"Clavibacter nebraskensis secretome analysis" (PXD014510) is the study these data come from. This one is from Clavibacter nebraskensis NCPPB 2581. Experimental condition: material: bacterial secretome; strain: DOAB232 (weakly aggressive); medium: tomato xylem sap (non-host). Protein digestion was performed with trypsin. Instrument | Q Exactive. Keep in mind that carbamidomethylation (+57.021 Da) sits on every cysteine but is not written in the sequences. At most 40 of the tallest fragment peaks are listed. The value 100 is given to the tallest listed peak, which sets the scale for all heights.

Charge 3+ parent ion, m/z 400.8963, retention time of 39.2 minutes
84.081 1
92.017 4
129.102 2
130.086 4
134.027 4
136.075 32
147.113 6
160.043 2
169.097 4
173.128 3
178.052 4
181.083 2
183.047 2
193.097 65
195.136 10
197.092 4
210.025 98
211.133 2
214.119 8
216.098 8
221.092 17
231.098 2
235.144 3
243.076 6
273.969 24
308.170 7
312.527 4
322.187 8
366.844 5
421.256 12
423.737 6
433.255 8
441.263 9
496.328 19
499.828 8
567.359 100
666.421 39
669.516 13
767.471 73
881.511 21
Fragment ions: 147.113 -> y1 | 496.328 -> y4 | 567.359 -> y5 | 666.421 -> y6 | 767.471 -> y7 | 881.511 -> y8 | 441.263 -> y8²⁺ | 221.092 -> b2 | 129.102 -> y1-H2O | 130.086 -> y1-NH3 | 193.097 -> a2 | 214.119 -> internal-VN | 216.098 -> internal-NT | 308.170 -> internal-VAH | 322.187 -> internal-AHL | 421.256 -> internal-VAHL | 84.081 -> imm. K-NH3 | 136.075 -> imm. Y
Top hit: GYVNTVAHLVK [0.99]
Monoisotopic mass: 1199.6663 Da | Matched intensity: 67% | Bond coverage: 7 of 10 | From protein: Large ribosomal subunit protein uL30 (rpmD, A0AAI8ZK81) | Residues: 45-55 | Taxon: Clavibacter nebraskensis | Precursor neutral mass: 1199.667 Da | Residues the ladder does not order: G1-Y2, H8-V10